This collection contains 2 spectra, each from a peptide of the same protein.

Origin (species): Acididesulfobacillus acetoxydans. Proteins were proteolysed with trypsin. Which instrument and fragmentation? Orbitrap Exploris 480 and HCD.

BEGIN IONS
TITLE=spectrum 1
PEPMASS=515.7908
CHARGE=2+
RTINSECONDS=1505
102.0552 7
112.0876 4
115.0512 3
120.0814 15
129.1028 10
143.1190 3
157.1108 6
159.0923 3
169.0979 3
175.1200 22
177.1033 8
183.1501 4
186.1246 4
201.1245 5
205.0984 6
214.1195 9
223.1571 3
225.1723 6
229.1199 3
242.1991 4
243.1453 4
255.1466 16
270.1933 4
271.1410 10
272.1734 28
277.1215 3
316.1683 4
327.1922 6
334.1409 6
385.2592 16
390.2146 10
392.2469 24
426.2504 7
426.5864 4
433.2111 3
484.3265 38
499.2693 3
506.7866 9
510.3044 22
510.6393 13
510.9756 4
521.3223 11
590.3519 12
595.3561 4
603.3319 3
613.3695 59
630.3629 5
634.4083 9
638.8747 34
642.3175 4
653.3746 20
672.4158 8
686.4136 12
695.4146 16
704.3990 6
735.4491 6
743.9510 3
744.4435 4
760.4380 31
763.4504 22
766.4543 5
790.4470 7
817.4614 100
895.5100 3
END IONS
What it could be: {"GGVGFEVIPR": 0.99}
Peak annotations: 817.4614 (y7), 613.3695 (y5), 484.3265 (y4), 760.4380 (y6), 272.1734 (y2), 175.1200 (y1), 385.2592 (y3), 255.1466 (y2-NH3), 120.0814 (imm. F), 271.1410 (b4), 506.7866 (precursor-H2O 2+), 214.1195 (b3), 177.1033 (int. GF-CO), 102.0552 (imm. E), 157.1108 (y1-H2O), 205.0984 (int. GF), 334.1409 (int. GFE), 201.1245 (int. EV-CO), 112.0876 (imm. R-NH3), 243.1453 (a4), 186.1246 (a3), 595.3561 (y5-H2O), 433.2111 (int. VGFE), 277.1215 (int. FE), 115.0512 (b2), 229.1199 (int. EV)

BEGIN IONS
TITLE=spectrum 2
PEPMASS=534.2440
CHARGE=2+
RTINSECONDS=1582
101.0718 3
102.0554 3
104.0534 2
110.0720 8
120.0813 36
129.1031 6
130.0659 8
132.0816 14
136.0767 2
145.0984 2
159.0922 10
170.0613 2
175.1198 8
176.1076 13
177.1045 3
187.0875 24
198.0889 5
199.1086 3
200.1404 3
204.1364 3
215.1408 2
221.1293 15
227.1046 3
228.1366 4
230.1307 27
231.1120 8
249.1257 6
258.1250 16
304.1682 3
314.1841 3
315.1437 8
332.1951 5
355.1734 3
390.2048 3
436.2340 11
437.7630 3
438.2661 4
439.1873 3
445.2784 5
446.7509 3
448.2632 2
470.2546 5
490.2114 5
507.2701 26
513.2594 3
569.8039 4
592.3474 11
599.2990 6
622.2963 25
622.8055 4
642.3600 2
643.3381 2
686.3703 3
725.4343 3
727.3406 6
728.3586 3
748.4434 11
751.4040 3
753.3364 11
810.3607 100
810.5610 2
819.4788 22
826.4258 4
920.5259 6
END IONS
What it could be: {"AWGMDAGFGR": 0.99}
Peak annotations: 810.3607 (y8), 120.0813 (imm. F), 230.1307 (a2), 507.2701 (y5), 622.2963 (y6), 258.1250 (b2), 753.3364 (y7), 436.2340 (y4), 159.0922 (imm. W), 175.1198 (y1), 315.1437 (b3), 490.2114 (y9-NH3 2+), 104.0534 (imm. M)
Likely also present: FTAGVFLQGK, charge 2, m/z 534.30; its peaks: 204.1364 (y2), 249.1257 (b2), 332.1951 (y3), 445.2784 (y4), 592.3474 (y5), 748.4434 (y7), 819.4788 (y8), 920.5259 (y9)

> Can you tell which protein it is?
Cobalamin B12-binding domain protein (DEACI_0850, A0A8S0W202).

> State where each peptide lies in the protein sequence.
GGVGFEVIPR (444-453), AWGMDAGFGR (720-729).

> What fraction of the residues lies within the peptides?
20 of the 748 residues, or 3%.